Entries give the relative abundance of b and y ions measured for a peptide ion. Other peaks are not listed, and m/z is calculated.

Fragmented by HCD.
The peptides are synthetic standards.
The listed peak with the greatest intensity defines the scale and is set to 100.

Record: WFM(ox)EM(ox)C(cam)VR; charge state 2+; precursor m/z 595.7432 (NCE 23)
175.12, 23 [y1]
274.19, 5 [y2]
334.15, 36 [b2]
429.17, 23 [y6++]
434.22, 15 [y3]
481.19, 13 [b3]
502.70, 36 [y7++]
581.25, 16 [y4]
610.23, 6 [b4]
710.30, 35 [y5]
757.27, 4 [b5]
857.33, 100 [y6]
1004.40, 34 [y7]
1016.37, 7 [b7]

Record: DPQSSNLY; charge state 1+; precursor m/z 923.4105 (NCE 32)
182.08, 13 [y1]
213.09, 39 [b2]
341.15, 90 [b3]
409.21, 15 [y3]
428.18, 75 [b4]
515.21, 30 [b5]
629.25, 54 [b6]
742.34, 100 [b7]

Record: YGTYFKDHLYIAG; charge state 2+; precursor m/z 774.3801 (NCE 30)
147.08, 10 [y2]
221.09, 30 [b2]
260.16, 14 [y3]
322.14, 34 [b3]
423.22, 3 [y4]
485.20, 4 [b4]
506.73, 50 [b8++]
563.27, 100 [b9++]
632.27, 4 [b5]
644.80, 88 [b10++]
664.34, 2 [y11++]
673.37, 2 [y6]
692.85, 6 [y12++]
701.35, 21 [b11++]
736.86, 9 [b12++]
760.37, 3 [b6]
788.39, 2 [y7]
875.39, 5 [b7]
916.49, 6 [y8]
1012.45, 29 [b8]
1063.56, 9 [y9]
1125.54, 34 [b9]
1226.62, 4 [y10]
1288.60, 20 [b10]
1401.68, 2 [b11]

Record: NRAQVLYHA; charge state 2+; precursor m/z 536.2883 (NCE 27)
227.11, 44 [y2]
390.18, 11 [y3]
491.76, 50 [b8++]
569.32, 11 [b5]
682.40, 28 [b6]
845.46, 100 [b7]

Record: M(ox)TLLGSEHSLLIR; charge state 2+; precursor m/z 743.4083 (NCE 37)
175.12, 20 [y1]
249.09, 57 [b2]
288.20, 3 [y2]
362.17, 21 [b3]
401.29, 9 [y3]
506.28, 7 [y9++]
514.37, 4 [y4]
562.82, 10 [y10++]
601.40, 11 [y5]
738.46, 25 [y6]
867.50, 10 [y7]
954.54, 17 [y8]
1011.56, 100 [y9]
1124.64, 58 [y10]
1237.73, 18 [y11]
1338.77, 4 [y12]